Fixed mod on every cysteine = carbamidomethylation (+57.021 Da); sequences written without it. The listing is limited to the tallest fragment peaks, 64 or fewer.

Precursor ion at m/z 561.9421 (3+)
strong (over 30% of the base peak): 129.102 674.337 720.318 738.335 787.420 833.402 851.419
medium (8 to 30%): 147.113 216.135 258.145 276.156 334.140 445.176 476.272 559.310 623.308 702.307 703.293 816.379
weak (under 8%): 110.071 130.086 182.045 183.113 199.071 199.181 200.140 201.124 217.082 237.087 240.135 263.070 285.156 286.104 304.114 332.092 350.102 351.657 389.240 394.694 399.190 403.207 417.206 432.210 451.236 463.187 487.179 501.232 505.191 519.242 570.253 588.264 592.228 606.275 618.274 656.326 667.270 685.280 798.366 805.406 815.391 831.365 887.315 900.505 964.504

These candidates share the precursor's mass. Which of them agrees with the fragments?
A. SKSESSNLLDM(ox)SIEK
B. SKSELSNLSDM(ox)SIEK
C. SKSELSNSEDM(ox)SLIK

A

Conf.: near certain, 99%
Marked peaks:
* 129.102 = y1-18
* 130.086 = y1-17
* 147.113 = y1
* 183.113 = int(SI-18)
* 199.071 = int(SE-18)
* 201.124 = int(SI)
* 216.135 = b2
* 217.082 = int(SE)
* 258.145 = y2-18
* 263.070 = int(DM(ox))
* 276.156 = y2
* 285.156 = b3-18
* 286.104 = int(SES-18)
* 304.114 = int(SES)
* 332.092 = int(DM(ox)S-18)
* 350.102 = int(DM(ox)S)
* 351.657 = b7-18^2
* 389.240 = y3
* 417.206 = b8^2
* 432.210 = b4
* 463.187 = int(LDM(ox)S)
* 476.272 = y4
* 501.232 = b5-18
* 519.242 = b5
* 559.310 = y5-64
* 588.264 = b6-18
* 606.275 = b6
* 623.308 = y5
* 674.337 = y6-64
* 702.307 = b7-18
* 703.293 = b7-17
* 720.318 = b7
* 738.335 = y6
* 787.420 = y7-64
* 805.406 = a8
* 815.391 = b8-18
* 816.379 = b8-17
* 833.402 = b8
* 851.419 = y7
* 900.505 = y8-64
* 964.504 = y8